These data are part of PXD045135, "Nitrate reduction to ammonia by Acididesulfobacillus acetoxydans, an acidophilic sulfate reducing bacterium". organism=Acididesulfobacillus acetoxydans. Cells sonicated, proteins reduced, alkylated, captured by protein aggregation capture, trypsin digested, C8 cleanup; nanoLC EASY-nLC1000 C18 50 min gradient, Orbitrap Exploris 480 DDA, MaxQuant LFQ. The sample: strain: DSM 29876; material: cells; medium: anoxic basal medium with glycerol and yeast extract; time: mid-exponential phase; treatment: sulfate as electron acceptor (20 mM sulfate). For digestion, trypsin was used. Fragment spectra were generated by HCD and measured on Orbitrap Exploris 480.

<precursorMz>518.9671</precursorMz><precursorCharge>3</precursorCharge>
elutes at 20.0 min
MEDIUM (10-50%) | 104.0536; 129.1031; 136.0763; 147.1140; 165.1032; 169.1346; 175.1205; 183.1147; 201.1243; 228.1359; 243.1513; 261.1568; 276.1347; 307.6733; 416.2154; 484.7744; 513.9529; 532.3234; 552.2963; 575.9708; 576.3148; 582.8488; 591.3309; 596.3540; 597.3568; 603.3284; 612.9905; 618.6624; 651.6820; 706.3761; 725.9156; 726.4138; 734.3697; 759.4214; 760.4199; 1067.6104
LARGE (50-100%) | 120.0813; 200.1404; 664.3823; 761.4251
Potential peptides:
* NIYTILRSPHVNK	90%
Monoisotopic mass: 1553.8678 Da; Explained intensity: 32%
Assigned peaks:
664.3823 y11 2+
200.1404 a2
582.8488 y10 2+
129.1031 y1-H2O
261.1568 y2
136.0763 Imm-Y
228.1359 b2
532.3234 y9 2+
147.1140 y1